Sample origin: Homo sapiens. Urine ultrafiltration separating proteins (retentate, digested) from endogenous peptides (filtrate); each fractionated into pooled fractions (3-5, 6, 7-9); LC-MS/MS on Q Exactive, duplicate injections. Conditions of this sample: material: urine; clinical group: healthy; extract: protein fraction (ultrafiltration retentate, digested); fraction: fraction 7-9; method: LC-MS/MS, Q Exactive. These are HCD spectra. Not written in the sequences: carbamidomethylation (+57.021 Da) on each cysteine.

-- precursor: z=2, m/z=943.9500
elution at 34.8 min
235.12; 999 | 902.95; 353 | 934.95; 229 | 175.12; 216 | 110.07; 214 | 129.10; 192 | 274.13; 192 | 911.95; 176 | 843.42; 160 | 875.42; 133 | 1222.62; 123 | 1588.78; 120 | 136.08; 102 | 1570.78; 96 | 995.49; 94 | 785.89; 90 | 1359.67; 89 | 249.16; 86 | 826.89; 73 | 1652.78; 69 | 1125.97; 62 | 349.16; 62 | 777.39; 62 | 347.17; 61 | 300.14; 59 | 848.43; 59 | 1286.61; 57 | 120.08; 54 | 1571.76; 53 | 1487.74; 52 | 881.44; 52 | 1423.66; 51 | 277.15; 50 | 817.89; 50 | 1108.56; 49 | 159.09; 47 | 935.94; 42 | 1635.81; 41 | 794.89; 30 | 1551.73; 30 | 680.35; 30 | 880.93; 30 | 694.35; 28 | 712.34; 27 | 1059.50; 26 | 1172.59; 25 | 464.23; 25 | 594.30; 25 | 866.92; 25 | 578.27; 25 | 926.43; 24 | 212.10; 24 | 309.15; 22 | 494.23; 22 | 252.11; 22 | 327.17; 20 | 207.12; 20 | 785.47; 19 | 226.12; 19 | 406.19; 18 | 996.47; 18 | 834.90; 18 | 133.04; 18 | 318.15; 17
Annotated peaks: {"110.07": "immonium H", "120.08": "immonium F", "175.12": "y_1", "207.12": "a_2", "235.12": "b_2", "252.11": "int. HN", "309.15": "int. PTQ-H2O", "318.15": "b_3-H2O", "327.17": "int. PTQ", "347.17": "y_3", "464.23": "b_4", "494.23": "y_4", "578.27": "y_10-NH3^2", "694.35": "y_6", "712.34": "y_12^2", "777.39": "y_7-CH4SO", "794.89": "y_14-CH4SO^2", "817.89": "y_14-H2O^2", "826.89": "y_14^2", "843.42": "y_15-CH4SO^2", "848.43": "y_8-CH4SO", "866.92": "y_15-NH3^2", "875.42": "y_15^2", "911.95": "precursor-CH4SO^2", "934.95": "precursor-H2O^2", "995.49": "y_9-CH4SO", "1059.50": "y_9", "1172.59": "y_10", "1222.62": "y_11-CH4SO", "1286.61": "y_11", "1359.67": "y_12-CH4SO", "1423.66": "y_12", "1487.74": "y_13-CH4SO", "1551.73": "y_13", "1588.78": "y_14-CH4SO", "1652.78": "y_14"}
Best candidate: HPTQHNLFAM[+15.9949]SLFGDR, probability 99%
Share of listed intensity explained: 65% | Protein match: Pro-epidermal growth factor (EGF, P01133) | Protein's organism: Homo sapiens | Measured neutral mass: 1885.885 Da | Order not shown by the fragments: F8-M10, S11-L12, G14-D15